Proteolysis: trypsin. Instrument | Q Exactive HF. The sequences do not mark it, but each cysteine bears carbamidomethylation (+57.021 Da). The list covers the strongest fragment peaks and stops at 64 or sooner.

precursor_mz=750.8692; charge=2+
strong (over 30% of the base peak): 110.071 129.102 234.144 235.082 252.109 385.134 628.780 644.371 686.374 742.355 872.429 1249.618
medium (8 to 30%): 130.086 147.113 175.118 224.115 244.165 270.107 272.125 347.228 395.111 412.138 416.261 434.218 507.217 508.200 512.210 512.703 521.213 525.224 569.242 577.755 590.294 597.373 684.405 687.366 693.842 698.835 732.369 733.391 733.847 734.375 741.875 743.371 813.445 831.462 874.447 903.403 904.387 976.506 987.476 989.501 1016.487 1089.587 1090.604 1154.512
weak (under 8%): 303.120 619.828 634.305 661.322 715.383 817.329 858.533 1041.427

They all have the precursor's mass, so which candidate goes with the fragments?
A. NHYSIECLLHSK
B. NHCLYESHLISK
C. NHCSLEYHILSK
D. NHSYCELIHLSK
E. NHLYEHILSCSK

Candidate B. For the b and y ions, the match counts are 7 for A, 19 for B, 14 for C, 10 for D and 6 for E.

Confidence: 0.99
Labelled peaks: 147.113 [y1], 234.144 [y2], 347.228 [y3], 597.373 [y5], 684.405 [y6], 813.445 [y7], 976.506 [y8], 1089.587 [y9], 1249.618 [y10], 693.842 [y11++], 252.109 [b2], 412.138 [b3], 525.224 [b4], 817.329 [b6], 1041.427 [b8], 521.213 [b8++], 1154.512 [b9], 577.755 [b9++], 634.305 [b10++], 129.102 [y1-H2O], 130.086 [y1-NH3], 235.082 [b2-NH3], 395.111 [b3-NH3], 507.217 [b4-H2O], 508.200 [b4-NH3], 512.210 [b8-H2O++], 512.703 [b8-NH3++], 569.242 [b9-NH3++], 224.115 [a2], 742.355 [p-NH3++], 110.071 [immonium H]